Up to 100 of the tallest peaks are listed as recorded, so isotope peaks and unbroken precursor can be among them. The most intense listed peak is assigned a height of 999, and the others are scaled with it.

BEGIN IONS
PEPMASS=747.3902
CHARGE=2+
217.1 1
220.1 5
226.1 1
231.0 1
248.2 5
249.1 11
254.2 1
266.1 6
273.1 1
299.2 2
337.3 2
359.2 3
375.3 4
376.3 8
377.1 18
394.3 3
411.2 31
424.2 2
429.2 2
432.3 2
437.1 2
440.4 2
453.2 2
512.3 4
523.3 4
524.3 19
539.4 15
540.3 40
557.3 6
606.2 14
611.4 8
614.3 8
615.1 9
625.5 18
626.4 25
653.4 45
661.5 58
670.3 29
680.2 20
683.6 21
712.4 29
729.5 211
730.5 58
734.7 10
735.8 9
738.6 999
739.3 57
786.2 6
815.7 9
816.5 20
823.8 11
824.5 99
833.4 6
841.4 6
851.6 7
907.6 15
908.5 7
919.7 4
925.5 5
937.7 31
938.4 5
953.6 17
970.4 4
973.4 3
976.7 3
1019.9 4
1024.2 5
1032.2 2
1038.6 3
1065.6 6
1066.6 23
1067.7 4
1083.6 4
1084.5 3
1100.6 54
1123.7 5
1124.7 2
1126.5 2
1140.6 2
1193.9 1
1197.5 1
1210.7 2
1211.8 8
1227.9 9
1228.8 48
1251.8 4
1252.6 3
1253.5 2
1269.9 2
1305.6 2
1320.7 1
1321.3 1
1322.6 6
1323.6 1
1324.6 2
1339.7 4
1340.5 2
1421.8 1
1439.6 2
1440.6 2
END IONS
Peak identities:
411.2 y4
540.3 b4-NH3
653.4 b5-NH3
661.5 y6
670.3 b5
683.6 y11^2
738.6 prec-H2O^2
824.5 y7
937.7 y8
1066.6 b8-NH3
1067.7 b8-NH3 iso1
1100.6 y9
1228.8 y10
Candidate: QHQYIYHIGQAK[Label:13C(6)15N(2)] (0.99)
Molecular formula: C62[13C]6H100N18[15N]2O18
Theoretical neutral mass: 1492.7666 Da
Precursor mass error: -0.5 ppm
Protein: Uncharacterized protein (NWMN_2348, A0A0H3KAA6)
Protein positions: 163-174
Taxon: Staphylococcus aureus

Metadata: The sample is from Staphylococcus aureus subsp. aureus str. Newman. Experimental condition: strain: Newman; material: cells; medium: chemically defined medium without methionine; treatment: methionine addition after methionine deprivation; dose: 10 mM methionine. The peptides come from proteins digested with trypsin. Fragments were measured at unit resolution, so match them within 0.5 m/z.